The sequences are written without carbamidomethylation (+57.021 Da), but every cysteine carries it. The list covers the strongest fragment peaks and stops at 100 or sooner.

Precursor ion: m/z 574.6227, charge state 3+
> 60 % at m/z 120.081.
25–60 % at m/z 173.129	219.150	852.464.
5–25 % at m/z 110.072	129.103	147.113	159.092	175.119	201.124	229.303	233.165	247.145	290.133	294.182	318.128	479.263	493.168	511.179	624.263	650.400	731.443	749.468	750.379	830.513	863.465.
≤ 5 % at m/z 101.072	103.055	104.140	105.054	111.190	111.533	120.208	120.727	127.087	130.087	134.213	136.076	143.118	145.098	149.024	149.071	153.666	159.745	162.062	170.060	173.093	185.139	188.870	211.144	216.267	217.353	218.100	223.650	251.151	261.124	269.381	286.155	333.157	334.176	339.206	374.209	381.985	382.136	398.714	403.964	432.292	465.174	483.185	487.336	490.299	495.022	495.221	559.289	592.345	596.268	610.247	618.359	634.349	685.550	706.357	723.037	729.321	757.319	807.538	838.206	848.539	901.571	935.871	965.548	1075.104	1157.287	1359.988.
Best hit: FVEEDHIPYINAFK 99%
Mods: none; Precursor error: +0.1 ppm; Matched intensity: 53%; Cleavages seen: 7 of 13; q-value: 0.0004; Protein's organism: Mus musculus
Fragment matches: 147.11 y1+, 294.18 y2+, 479.26 y4+, 592.35 y5+, 852.46 y7+, 965.55 y8+, 247.15 b2+, 757.32 b6+, 129.10 y1-H2O+, 130.09 y1-NH3+, 219.15 a2+, 729.32 a6+, 211.14 internal IP, 251.15 internal HI, 261.12 internal PY, 333.16 internal NAF, 374.21 internal IPY, 382.14 internal EDH, 495.22 internal EDHI, 511.18 internal EEDH, 559.29 internal PYINA, 706.36 internal PYINAF, 110.07 Imm-H, 120.08 Imm-F, 136.08 Imm-Y

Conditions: The sample was prepared from Mus musculus. The protease here was trypsin. Recorded on Q Exactive HF. Processing: isotope clusters collapsed and converted to charge 1; other peaks left as measured.